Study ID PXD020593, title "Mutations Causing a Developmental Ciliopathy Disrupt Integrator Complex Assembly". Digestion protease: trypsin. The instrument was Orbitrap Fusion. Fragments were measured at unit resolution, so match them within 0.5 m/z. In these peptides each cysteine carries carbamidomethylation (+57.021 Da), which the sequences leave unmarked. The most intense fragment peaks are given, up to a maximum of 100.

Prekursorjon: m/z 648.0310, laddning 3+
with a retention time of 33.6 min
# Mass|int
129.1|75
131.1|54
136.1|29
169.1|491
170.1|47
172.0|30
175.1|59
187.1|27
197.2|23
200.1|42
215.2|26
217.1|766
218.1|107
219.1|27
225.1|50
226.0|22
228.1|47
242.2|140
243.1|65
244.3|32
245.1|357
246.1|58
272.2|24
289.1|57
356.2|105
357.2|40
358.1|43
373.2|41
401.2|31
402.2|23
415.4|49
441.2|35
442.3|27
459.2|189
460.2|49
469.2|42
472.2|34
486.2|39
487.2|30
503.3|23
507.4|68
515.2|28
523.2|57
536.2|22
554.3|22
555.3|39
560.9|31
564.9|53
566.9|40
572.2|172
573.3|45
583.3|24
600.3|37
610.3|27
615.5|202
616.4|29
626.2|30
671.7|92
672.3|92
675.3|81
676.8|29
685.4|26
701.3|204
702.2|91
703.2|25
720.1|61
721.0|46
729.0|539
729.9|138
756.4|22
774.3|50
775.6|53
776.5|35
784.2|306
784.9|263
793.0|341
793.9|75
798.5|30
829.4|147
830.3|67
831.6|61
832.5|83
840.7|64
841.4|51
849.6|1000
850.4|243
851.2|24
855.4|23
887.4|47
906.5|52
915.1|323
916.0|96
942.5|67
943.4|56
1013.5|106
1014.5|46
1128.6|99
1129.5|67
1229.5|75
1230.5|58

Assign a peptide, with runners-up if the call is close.
  IMLQNLTDALKEIGINR	0.99

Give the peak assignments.
- y1, 175.1
- a2, 217.1
- b2, 245.1
- y2, 289.1
- b3, 358.1
- y4-18, 441.2
- y4, 459.2
- y4 isotope, 460.2
- b4-17, 469.2
- b4, 486.2
- y9^2, 507.4
- y5-18, 554.3
- y10^2, 564.9
- y5, 572.2
- y5 isotope, 573.3
- b5, 600.3
- y11^2, 615.5
- y12^2, 672.3
- y6, 701.3
- y6 isotope, 702.2
- y13^2, 729.0
- y14^2, 793.0
- y7, 829.4
- y7 isotope, 830.3
- y15^2, 849.6
- y16^2, 915.1
- y8, 942.5
- y9, 1013.5
- y9 isotope, 1014.5
- y10, 1128.6
- y10 isotope, 1129.5
- y11, 1229.5
- y11 isotope, 1230.5

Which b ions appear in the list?
b2, b3, b4 and b5.

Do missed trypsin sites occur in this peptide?
Count: 1. Location: after K11.